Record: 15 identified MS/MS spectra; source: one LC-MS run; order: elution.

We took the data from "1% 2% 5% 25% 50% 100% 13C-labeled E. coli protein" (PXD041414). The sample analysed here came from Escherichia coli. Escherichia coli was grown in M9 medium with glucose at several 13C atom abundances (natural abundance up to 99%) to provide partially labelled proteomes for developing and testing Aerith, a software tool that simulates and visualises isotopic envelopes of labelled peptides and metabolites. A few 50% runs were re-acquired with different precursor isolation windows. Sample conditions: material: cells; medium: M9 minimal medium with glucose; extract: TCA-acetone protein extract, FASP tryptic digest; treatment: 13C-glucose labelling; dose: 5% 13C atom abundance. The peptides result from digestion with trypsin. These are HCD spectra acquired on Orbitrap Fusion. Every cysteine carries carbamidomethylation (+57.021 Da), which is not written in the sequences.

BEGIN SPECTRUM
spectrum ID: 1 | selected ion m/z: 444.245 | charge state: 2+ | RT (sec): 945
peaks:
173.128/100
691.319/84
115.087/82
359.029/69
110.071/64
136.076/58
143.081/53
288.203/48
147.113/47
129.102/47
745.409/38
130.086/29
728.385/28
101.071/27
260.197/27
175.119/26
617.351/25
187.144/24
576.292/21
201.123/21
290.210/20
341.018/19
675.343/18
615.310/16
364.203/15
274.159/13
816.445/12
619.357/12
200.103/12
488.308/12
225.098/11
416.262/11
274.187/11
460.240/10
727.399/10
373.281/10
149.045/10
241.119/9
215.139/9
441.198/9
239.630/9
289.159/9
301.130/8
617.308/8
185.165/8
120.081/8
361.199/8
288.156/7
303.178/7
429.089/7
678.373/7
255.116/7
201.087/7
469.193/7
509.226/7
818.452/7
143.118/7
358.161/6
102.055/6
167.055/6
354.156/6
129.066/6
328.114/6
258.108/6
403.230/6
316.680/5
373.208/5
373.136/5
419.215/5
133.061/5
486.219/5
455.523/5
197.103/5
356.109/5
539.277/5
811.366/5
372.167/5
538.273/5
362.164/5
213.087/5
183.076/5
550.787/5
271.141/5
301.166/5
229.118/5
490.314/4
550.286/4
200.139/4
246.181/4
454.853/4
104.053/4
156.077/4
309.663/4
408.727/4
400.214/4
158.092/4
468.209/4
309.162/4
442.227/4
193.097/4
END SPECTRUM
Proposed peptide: AAQEDILK
Assignment confidence: 99%
Backbone bonds with an ion: 7 of 7
Peak assignments: 101.071 is imm(Q), 102.055 is imm(E), 115.087 is a2, 129.102 is y1-H2O, 130.086 is y1-NH3, 143.081 is b2, 147.113 is y1, 260.197 is y2, 271.141 is b3, 358.161 is internal EDI, 364.203 is y6-H2O++, 373.136 is internal QED, 373.208 is y6++, 373.281 is y3, 400.214 is y7-NH3++, 408.727 is y7++, 486.219 is internal QEDI, 488.308 is y4, 617.351 is y5, 727.399 is y6-H2O, 728.385 is y6-NH3, 745.409 is y6, 816.445 is y7

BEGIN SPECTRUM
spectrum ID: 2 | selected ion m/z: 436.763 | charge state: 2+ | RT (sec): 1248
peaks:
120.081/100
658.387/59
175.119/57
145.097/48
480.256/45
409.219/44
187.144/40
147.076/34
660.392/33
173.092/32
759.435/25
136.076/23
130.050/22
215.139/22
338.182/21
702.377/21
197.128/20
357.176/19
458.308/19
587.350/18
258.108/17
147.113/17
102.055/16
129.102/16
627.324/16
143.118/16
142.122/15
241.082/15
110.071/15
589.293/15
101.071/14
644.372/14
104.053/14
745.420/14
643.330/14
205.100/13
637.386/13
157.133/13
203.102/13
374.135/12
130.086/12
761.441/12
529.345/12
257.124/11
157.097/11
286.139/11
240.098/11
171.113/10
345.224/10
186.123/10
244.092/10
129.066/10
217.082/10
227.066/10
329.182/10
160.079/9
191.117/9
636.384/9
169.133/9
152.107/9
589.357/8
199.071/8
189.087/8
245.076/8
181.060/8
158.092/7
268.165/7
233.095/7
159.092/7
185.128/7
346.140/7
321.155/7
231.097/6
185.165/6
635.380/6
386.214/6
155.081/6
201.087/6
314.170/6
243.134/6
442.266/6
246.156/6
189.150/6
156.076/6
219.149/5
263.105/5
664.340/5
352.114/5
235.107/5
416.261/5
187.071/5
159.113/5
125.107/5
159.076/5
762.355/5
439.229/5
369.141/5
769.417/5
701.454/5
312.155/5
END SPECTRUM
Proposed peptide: LTAEIVAR
Assignment confidence: 99%
Backbone bonds with an ion: 7 of 7
Peak assignments: 102.055 is imm(E), 158.092 is y1-NH3, 175.119 is y1, 187.144 is a2, 197.128 is b2-H2O, 215.139 is b2, 246.156 is y2, 268.165 is b3-H2O, 314.170 is internal AEI, 345.224 is y3, 458.308 is y4, 587.350 is y5, 658.387 is y6, 759.435 is y7

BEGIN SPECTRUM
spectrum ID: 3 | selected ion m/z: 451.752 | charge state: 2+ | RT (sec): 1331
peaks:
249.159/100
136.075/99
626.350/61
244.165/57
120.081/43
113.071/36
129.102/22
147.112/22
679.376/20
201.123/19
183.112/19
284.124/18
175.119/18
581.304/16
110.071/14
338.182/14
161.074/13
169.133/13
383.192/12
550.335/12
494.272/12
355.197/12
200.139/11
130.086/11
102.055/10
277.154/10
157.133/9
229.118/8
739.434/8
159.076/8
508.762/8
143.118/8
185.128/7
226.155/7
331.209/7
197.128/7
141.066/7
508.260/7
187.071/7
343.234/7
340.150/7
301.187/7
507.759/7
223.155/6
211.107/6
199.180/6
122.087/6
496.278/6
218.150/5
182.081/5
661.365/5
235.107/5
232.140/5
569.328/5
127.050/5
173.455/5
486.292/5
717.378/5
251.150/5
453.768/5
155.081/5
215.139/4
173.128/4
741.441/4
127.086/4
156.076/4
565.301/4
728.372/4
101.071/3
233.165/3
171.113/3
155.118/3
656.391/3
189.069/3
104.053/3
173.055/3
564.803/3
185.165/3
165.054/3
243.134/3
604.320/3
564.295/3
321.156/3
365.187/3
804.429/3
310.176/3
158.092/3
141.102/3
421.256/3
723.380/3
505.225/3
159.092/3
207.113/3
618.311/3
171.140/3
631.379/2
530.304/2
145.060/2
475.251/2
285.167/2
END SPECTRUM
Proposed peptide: YIGPEVPK
Assignment confidence: 99%
Backbone bonds with an ion: 6 of 7
Peak assignments: 102.055 is imm(E), 129.102 is y1-H2O, 130.086 is y1-NH3, 136.075 is imm(Y), 147.112 is y1, 226.155 is y2-H2O, 244.165 is y2, 249.159 is a2, 277.154 is b2, 284.124 is internal GPE, 285.167 is y5++, 343.234 is y3, 383.192 is internal GPEV, 569.328 is y5, 626.350 is y6, 739.434 is y7

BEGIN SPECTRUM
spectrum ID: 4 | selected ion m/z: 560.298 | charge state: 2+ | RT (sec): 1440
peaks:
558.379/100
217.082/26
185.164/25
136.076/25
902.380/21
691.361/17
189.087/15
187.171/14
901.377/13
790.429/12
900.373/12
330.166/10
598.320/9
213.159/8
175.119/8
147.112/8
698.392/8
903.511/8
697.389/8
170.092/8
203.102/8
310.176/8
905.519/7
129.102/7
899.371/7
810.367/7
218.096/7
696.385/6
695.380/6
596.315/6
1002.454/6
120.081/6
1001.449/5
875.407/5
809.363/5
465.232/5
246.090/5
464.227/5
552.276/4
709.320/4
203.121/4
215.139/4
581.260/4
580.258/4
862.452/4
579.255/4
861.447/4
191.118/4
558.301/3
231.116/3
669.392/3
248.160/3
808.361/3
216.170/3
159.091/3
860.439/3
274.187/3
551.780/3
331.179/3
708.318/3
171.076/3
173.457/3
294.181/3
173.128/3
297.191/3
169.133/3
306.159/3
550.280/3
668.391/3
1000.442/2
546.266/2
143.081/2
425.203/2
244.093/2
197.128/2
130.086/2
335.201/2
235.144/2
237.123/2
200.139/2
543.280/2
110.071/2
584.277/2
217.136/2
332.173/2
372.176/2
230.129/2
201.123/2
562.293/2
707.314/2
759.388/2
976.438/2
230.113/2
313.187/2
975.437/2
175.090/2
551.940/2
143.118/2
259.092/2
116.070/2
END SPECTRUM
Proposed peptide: SELVSNELTK
Assignment confidence: 99%
Backbone bonds with an ion: 5 of 9
Peak assignments: 129.102 is y1-H2O, 130.086 is y1-NH3, 147.112 is y1, 189.087 is a2, 217.082 is b2, 248.160 is y2, 330.166 is b3, 551.780 is precursor-NH3++, 691.361 is y6, 790.429 is y7, 903.511 is y8

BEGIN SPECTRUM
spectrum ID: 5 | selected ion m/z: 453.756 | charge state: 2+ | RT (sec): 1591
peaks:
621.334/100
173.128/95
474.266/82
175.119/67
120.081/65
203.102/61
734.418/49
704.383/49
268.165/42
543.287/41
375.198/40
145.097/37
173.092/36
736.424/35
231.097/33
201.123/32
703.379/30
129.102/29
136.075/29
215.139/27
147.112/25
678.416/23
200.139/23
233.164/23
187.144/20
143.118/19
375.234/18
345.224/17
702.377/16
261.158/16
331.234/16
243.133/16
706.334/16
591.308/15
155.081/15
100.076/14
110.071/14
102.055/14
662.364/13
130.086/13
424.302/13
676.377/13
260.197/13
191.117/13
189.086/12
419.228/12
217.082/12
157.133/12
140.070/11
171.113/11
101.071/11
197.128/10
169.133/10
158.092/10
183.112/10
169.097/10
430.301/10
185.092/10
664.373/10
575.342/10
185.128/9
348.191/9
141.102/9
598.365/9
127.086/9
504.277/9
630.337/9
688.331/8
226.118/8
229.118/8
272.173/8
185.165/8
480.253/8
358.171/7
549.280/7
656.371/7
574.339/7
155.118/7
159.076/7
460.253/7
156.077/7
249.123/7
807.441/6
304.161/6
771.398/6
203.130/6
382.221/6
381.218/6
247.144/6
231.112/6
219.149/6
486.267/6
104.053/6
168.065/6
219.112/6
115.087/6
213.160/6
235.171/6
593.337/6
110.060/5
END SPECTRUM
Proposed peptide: ATLFVAER
Assignment confidence: 99%
Backbone bonds with an ion: 6 of 7
Peak assignments: 102.055 is imm(E), 120.081 is imm(F), 145.097 is a2, 155.081 is b2-H2O, 158.092 is y1-NH3, 173.092 is b2, 175.119 is y1, 268.165 is b3-H2O, 304.161 is y2, 358.171 is y3-NH3, 375.198 is y3, 474.266 is y4, 621.334 is y5, 734.418 is y6

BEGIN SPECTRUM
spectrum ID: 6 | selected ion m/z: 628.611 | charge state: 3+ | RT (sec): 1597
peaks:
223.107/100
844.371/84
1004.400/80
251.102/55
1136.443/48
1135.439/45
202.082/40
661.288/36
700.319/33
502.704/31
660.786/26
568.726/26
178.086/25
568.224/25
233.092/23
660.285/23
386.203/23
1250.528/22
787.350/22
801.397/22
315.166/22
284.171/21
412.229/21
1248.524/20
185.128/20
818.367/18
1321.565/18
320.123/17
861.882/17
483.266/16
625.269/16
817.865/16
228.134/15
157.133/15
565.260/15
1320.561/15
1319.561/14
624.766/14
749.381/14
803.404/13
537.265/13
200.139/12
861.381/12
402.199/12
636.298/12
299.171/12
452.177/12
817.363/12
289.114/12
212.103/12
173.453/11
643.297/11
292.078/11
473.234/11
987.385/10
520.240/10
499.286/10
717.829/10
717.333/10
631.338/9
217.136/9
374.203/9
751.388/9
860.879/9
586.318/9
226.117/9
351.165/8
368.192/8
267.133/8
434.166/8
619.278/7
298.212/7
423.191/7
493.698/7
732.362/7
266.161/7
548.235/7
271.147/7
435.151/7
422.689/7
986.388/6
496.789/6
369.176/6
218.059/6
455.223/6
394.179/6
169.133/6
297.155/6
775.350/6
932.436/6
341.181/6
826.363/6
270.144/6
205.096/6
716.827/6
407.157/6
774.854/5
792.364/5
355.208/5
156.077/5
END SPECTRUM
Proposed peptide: YSSNIALMCGSGCAGAHK
Assignment confidence: 99%
Backbone bonds with an ion: 15 of 17
Peak assignments: 157.133 is internal IA-CO, 185.128 is internal IA, 200.139 is internal NI-CO, 202.082 is internal SN, 218.059 is internal CG, 223.107 is a2, 228.134 is internal NI, 233.092 is b2-H2O, 251.102 is b2, 266.161 is y2-H2O, 284.171 is y2, 289.114 is internal SSN, 292.078 is internal MC, 297.155 is internal SNI-H2O, 298.212 is internal IAL, 299.171 is internal NIA, 315.166 is internal SNI, 320.123 is b3-H2O, 355.208 is y3, 386.203 is internal SNIA, 394.179 is y8++, 402.199 is internal SSNI, 412.229 is y4, 422.689 is y9++, 423.191 is y9++ M+1, 434.166 is b4-H2O, 435.151 is b4-NH3, 452.177 is b4, 483.266 is y5, 493.698 is y10-H2O++, 502.704 is y10++, 537.265 is a5, 548.235 is b5-NH3, 565.260 is b5, 568.224 is y11++, 568.726 is y11++ M+1, 624.766 is y12++, 625.269 is y12++ M+1, 636.298 is b6, 643.297 is y6, 660.285 is y13++, 660.786 is y13++ M+1, 661.288 is y13++ M+2, 700.319 is y7, 716.827 is y14++, 732.362 is b7-NH3, 749.381 is b7, 787.350 is y8, 817.363 is y16++, 817.865 is y16++ M+1, 818.367 is y16++ M+2, 826.363 is y9-H2O, 844.371 is y9, 860.879 is y17++, 861.381 is y17++ M+1, 861.882 is y17++ M+2, 986.388 is y10-H2O, 1004.400 is y10, 1135.439 is y11, 1136.443 is y11 M+1, 1248.524 is y12, 1319.561 is y13, 1320.561 is y13 M+1, 1321.565 is y13 M+2

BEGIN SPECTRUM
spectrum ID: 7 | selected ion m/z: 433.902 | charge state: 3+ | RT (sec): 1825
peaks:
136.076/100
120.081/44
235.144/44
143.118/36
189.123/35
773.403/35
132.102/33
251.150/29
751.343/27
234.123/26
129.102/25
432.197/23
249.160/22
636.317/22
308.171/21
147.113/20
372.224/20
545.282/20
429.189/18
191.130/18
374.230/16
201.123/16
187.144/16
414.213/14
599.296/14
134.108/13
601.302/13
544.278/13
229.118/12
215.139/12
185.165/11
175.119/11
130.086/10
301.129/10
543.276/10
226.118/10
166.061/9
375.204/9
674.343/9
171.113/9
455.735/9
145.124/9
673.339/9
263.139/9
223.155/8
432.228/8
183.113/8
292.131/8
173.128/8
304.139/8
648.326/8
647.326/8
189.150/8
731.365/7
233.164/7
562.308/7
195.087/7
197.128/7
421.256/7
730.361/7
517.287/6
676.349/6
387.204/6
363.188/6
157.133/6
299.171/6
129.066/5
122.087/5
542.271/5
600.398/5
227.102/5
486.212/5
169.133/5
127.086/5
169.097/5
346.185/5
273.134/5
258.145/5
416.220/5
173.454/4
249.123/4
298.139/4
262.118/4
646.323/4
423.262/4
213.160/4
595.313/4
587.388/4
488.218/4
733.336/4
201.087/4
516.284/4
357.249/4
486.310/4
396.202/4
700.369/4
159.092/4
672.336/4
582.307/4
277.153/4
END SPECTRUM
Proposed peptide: LYLHPEALSEK
Assignment confidence: 98%
Backbone bonds with an ion: 6 of 10
Peak assignments: 129.102 is y1-H2O, 130.086 is y1-NH3, 136.076 is imm(Y), 147.113 is y1, 249.160 is a2, 258.145 is y2-H2O, 277.153 is b2, 298.139 is internal PEA, 363.188 is y3, 372.224 is b3-H2O, 387.204 is y7++, 414.213 is internal YLH, 455.735 is y8++, 676.349 is y6, 773.403 is y7
Probable co-eluting peptide: IDGFGPMK, 2+, precursor 432.72. Ions: 229.118 is b2, 375.204 is y3, 432.228 is y4, 636.317 is y6, 751.343 is y7

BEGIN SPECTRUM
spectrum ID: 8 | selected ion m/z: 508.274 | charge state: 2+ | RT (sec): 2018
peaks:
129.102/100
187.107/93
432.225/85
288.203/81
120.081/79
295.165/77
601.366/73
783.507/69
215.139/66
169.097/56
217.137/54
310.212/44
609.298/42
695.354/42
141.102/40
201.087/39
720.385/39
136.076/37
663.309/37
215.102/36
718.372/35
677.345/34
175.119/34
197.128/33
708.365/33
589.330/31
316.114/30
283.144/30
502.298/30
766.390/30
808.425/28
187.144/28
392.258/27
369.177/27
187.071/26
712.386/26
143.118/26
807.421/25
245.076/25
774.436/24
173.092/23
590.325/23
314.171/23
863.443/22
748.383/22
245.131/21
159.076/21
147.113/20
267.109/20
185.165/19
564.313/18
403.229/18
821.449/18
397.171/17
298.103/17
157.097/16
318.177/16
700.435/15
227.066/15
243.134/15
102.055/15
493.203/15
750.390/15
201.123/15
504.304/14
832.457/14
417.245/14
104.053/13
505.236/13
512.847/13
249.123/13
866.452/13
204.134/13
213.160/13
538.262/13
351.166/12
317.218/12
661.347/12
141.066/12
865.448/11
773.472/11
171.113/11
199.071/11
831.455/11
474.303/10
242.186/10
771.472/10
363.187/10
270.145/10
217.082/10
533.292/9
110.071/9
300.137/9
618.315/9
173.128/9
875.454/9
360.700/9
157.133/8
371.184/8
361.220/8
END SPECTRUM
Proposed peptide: EDAVVVDLR
Assignment confidence: 90%
Backbone bonds with an ion: 7 of 8
Peak assignments: 102.055 is a1, 175.119 is y1, 217.082 is a2, 227.066 is b2-H2O, 245.076 is b2, 288.203 is y2, 298.103 is b3-H2O, 316.114 is b3, 397.171 is b4-H2O, 403.229 is y3, 502.298 is y4, 601.366 is y5, 700.435 is y6, 771.472 is y7

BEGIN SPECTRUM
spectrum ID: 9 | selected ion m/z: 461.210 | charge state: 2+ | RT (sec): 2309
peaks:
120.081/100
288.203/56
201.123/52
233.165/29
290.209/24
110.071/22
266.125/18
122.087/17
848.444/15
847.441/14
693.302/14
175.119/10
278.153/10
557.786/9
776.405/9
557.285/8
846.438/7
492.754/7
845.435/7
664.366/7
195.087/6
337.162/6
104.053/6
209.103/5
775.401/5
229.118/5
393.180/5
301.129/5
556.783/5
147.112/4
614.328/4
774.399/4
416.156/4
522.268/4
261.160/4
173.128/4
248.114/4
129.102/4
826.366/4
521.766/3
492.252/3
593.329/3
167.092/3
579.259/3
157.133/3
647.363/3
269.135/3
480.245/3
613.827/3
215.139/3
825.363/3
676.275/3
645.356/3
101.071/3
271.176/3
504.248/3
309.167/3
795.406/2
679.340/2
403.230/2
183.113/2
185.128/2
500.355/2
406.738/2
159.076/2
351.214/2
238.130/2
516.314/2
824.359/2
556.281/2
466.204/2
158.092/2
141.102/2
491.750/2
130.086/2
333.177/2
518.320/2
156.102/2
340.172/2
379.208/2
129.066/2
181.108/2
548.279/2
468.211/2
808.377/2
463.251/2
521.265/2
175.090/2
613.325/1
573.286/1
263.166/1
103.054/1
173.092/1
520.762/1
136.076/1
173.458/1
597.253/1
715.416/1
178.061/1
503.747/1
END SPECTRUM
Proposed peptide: DINWDMK
Assignment confidence: 99%
Backbone bonds with an ion: 5 of 6
Peak assignments: 104.053 is imm(M), 129.102 is y1-H2O, 130.086 is y1-NH3, 147.112 is y1, 201.123 is a2, 229.118 is b2, 278.153 is y2, 393.180 is y3, 579.259 is y4, 676.275 is y5-NH3, 693.302 is y5

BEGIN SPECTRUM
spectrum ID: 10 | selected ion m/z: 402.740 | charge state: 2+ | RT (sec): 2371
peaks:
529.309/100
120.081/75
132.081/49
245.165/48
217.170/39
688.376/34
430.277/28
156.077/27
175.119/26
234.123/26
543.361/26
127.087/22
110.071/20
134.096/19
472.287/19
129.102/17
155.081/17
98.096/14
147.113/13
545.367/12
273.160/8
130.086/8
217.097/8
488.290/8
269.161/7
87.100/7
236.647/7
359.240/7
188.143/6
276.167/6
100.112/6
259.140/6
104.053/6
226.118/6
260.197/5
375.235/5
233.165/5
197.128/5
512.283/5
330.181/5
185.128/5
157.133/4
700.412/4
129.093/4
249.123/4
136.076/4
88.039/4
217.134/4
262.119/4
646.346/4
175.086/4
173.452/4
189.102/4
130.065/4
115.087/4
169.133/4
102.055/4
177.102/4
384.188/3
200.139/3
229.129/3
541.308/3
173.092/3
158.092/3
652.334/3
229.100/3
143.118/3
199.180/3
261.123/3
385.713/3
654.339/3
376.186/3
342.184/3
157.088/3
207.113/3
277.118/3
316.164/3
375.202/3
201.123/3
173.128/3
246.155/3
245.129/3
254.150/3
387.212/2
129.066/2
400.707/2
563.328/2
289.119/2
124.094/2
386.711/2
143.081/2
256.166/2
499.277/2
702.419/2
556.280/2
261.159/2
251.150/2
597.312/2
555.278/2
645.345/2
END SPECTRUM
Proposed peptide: NFLALAR
Assignment confidence: 98%
Backbone bonds with an ion: 5 of 6
Peak assignments: 120.081 is imm(F), 158.092 is y1-NH3, 175.119 is y1, 229.129 is y2-NH3, 234.123 is a2, 246.155 is y2, 256.166 is internal ALA, 262.119 is b2, 359.240 is y3, 375.202 is b3, 430.277 is y4, 541.308 is b5-H2O, 543.361 is y5

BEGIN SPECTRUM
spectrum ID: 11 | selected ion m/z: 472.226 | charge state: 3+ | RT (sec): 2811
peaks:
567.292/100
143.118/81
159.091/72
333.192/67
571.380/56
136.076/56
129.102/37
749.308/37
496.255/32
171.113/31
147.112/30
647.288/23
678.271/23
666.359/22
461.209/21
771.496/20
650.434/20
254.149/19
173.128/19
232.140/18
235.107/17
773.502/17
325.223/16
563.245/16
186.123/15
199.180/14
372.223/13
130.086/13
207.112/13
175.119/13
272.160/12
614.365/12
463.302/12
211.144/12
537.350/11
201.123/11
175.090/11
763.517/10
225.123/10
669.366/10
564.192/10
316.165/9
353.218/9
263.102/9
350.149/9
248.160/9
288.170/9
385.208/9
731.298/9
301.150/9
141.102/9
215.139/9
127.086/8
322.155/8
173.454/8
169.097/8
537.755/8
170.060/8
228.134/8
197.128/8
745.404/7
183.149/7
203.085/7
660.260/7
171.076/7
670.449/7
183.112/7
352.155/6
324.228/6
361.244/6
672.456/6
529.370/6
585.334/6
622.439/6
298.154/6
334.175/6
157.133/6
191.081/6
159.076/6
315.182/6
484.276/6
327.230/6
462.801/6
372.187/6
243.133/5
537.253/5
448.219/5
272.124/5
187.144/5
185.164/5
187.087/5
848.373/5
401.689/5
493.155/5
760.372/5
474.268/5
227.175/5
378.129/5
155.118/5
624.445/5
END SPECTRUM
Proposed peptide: GKDFDDAVAYWK
Assignment confidence: 99%
Backbone bonds with an ion: 10 of 11
Peak assignments: 129.102 is y1-H2O, 130.086 is y1-NH3, 136.076 is imm(Y), 147.112 is y1, 159.091 is imm(W), 169.097 is b2-NH3, 186.123 is b2, 301.150 is b3, 315.182 is y2-H2O, 316.165 is y2-NH3, 333.192 is y2, 334.175 is internal VAY, 378.129 is internal DFD, 448.219 is b4, 493.155 is internal DFDD, 496.255 is y3, 563.245 is b5, 567.292 is y4, 660.260 is b6-H2O, 666.359 is y5, 678.271 is b6, 731.298 is b7-H2O, 749.308 is b7, 848.373 is b8

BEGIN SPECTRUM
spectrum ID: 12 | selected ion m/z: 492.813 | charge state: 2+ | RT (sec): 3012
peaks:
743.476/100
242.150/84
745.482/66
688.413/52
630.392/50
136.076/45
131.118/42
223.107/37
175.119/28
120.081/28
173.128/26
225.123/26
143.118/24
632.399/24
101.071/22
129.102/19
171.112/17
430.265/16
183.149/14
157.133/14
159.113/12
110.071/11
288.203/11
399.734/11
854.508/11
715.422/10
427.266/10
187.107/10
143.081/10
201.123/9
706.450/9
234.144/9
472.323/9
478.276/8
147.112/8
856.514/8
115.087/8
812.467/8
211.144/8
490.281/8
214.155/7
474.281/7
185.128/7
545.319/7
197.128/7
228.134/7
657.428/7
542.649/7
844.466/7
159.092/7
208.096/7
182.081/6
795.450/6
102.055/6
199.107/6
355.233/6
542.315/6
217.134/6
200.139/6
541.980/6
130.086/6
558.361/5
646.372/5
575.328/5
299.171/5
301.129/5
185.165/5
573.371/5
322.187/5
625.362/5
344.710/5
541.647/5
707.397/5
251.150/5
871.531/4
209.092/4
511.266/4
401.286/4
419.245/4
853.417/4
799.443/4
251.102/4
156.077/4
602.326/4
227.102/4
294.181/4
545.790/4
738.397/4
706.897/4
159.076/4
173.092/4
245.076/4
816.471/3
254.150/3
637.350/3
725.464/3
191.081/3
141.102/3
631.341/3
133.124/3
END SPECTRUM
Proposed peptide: LQLGTALLR
Assignment confidence: 99%
Backbone bonds with an ion: 8 of 8
Peak assignments: 101.071 is imm(Q), 175.119 is y1, 214.155 is a2, 225.123 is b2-NH3, 242.150 is b2, 288.203 is y2, 355.233 is b3, 401.286 is y3, 427.266 is y8-H2O++, 472.323 is y4, 573.371 is y5, 630.392 is y6, 725.464 is y7-H2O, 743.476 is y7, 854.508 is y8-NH3, 871.531 is y8
Probable co-eluting peptide: GLQPLGVFR, 2+, precursor 493.79. Ions: 171.112 is b2, 299.171 is b3, 322.187 is y2, 478.276 is y4, 688.413 is y6, 812.467 is b8, 816.471 is y7

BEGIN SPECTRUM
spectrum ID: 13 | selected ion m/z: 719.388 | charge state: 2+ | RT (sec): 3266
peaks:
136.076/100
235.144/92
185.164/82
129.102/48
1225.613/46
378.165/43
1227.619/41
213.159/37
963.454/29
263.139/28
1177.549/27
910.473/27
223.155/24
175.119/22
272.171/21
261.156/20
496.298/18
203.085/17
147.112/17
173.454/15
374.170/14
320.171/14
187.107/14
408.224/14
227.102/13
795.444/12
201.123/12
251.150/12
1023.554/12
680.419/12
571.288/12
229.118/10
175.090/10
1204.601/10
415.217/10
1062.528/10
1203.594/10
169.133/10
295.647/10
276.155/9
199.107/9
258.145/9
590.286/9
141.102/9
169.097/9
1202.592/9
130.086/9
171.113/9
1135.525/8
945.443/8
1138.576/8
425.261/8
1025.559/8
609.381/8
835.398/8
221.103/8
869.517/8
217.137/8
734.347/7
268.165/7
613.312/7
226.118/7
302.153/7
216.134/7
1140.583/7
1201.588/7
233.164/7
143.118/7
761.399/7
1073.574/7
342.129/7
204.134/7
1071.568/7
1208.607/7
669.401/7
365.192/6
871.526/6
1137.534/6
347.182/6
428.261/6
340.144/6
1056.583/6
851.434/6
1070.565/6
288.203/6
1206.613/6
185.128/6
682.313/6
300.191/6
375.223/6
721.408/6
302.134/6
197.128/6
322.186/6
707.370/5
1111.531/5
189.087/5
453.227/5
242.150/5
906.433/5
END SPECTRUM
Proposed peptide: IVSDLDDAIAHIR
Assignment confidence: 99%
Backbone bonds with an ion: 11 of 12
Peak assignments: 175.119 is y1, 185.164 is a2, 213.159 is b2, 288.203 is y2, 300.191 is b3, 302.134 is internal VSD, 322.186 is internal IAH, 415.217 is b4, 425.261 is y3, 496.298 is y4, 609.381 is y5, 613.312 is y11++, 680.419 is y6, 795.444 is y7, 910.473 is y8, 1023.554 is y9, 1138.576 is y10, 1225.613 is y11
Probable co-eluting peptide: YVDVGATYYFNK, 2+, precursor 720.35. Ions: 147.112 is y1, 261.156 is y2, 263.139 is b2, 378.165 is b3, 408.224 is y3, 571.288 is y4, 734.347 is y5, 835.398 is y6, 906.433 is y7, 963.454 is y8, 1062.528 is y9, 1177.549 is y10

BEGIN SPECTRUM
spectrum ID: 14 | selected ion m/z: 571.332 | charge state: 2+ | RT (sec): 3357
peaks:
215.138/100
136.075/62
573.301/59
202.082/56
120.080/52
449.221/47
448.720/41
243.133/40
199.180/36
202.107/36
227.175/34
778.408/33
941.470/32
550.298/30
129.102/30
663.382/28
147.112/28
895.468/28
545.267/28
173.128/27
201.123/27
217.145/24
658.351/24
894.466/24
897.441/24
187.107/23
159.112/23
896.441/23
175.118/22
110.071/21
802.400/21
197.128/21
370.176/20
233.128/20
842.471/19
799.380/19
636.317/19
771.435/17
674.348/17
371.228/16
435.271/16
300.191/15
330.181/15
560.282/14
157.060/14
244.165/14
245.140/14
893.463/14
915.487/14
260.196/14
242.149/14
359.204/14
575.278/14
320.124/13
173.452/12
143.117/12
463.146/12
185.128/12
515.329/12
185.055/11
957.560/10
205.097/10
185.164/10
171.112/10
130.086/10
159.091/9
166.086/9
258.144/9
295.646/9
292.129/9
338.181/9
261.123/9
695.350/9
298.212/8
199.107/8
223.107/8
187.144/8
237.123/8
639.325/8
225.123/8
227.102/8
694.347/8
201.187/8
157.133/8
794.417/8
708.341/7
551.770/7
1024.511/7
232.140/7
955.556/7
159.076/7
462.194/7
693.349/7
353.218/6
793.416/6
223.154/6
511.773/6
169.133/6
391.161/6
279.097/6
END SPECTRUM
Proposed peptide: SVIALLADSPR
Assignment confidence: 90%
Backbone bonds with an ion: 7 of 10
Peak assignments: 159.112 is a2, 175.118 is y1, 187.107 is b2, 300.191 is b3, 353.218 is b4-H2O, 359.204 is y3, 371.228 is b4, 545.267 is y5, 658.351 is y6, 771.435 is y7, 842.471 is y8, 955.556 is y9

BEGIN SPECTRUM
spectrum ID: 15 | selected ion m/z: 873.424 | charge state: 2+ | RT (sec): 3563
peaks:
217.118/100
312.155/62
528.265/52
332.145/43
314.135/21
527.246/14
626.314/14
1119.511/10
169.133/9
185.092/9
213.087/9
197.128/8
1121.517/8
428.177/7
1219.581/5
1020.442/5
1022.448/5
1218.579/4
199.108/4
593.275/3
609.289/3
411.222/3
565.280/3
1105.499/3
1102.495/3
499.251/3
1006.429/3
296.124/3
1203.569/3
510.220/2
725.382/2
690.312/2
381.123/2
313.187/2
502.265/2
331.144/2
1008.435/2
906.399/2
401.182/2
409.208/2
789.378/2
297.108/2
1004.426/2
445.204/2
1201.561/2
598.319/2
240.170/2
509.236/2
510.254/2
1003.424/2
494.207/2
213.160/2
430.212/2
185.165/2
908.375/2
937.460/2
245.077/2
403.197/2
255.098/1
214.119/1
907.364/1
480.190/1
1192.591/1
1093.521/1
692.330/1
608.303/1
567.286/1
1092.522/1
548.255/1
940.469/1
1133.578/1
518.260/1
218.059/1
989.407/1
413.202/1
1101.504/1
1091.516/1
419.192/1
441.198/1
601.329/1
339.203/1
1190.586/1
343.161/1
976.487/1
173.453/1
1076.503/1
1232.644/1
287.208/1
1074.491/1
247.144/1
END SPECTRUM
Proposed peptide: VLGCYPSENVVPVDPT
Assignment confidence: 99%
Backbone bonds with an ion: 9 of 15
Peak assignments: 169.133 is internal VP-CO, 185.092 is internal PS, 185.165 is a2, 197.128 is internal VP, 199.108 is y2-H2O, 213.087 is internal DP, 213.160 is b2, 214.119 is internal NV, 217.118 is y2, 218.059 is internal GC, 312.155 is internal PVD, 313.187 is internal NVV, 314.135 is y3-H2O, 331.144 is internal LGC, 332.145 is y3, 343.161 is internal ENV, 381.123 is internal GCY, 409.208 is internal PVDP, 411.222 is internal VPVD, 413.202 is y4-H2O, 428.177 is internal PSEN, 430.212 is b4, 494.207 is internal LGCY, 510.254 is y5-H2O, 527.246 is internal PSENV, 528.265 is y5, 565.280 is a5, 593.275 is b5, 626.314 is internal PSENVV, 906.399 is b8, 1003.424 is b9-NH3, 1004.426 is b9-NH3 M+1, 1020.442 is b9, 1091.516 is a10, 1092.522 is a10 M+1, 1093.521 is a10 M+2, 1101.504 is b10-H2O, 1102.495 is b10-NH3, 1119.511 is b10, 1190.586 is a11, 1201.561 is b11-NH3, 1218.579 is b11, 1219.581 is b11 M+1